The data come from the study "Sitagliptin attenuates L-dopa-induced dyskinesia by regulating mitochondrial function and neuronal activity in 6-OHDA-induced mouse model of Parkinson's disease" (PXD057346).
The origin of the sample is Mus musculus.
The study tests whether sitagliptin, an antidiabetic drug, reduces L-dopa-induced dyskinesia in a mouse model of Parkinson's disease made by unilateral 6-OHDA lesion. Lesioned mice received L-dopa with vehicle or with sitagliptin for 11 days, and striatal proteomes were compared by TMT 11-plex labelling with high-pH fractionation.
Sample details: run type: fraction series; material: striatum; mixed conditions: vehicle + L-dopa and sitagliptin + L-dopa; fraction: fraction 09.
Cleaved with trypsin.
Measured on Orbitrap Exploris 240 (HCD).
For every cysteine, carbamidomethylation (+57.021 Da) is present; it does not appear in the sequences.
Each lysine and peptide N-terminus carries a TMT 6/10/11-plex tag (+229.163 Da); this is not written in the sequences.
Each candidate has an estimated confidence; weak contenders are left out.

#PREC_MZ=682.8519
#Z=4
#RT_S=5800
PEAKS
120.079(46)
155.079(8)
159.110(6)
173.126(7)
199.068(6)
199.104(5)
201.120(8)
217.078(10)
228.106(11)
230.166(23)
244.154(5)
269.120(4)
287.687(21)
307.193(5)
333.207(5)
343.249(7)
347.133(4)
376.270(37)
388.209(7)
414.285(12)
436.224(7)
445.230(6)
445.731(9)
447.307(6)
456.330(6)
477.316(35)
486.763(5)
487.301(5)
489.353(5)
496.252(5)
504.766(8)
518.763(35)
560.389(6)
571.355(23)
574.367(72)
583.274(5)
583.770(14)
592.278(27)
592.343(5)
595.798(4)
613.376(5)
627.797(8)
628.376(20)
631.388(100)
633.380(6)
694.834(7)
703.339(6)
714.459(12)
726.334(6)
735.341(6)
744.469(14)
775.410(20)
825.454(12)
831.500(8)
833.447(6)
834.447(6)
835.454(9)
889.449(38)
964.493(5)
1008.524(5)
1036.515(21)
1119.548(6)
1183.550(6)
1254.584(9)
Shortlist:
* LLDGM[+15.9949]NFM[+15.9949]AQSVSELSLGPTK [0.99]
Modifications: oxidation on M5 and oxidation on M8
Formula: C113[13C]8H200N26[15N]2O38S2
Calculated mass: 2727.4229 Da
Explained intensity: 68%
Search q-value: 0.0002
Order taken from the database: Q10-L15
Fragment annotation: imm F 120.079; internal GP 155.079; internal LS-CO 173.126; internal SE-H2O 199.068; internal PT 199.104; internal LS 201.120; internal SE 217.078; tag ion 230.166; y3^2+ 287.687; y4-H2O^2+ 307.193; b1 343.249; internal M[+15.9949]AQ 347.133; y1 376.270; b2 456.330; y2 477.316; b3 571.355; y3 574.367; y4-H2O 613.376; b4 628.376; y4 631.388; y5 744.469; b5 775.410; b6-CH4SO 825.454; y6 831.500; b6 889.449; a7 1008.524; b7 1036.515; b8-CH4SO 1119.548; b8 1183.550; b9 1254.584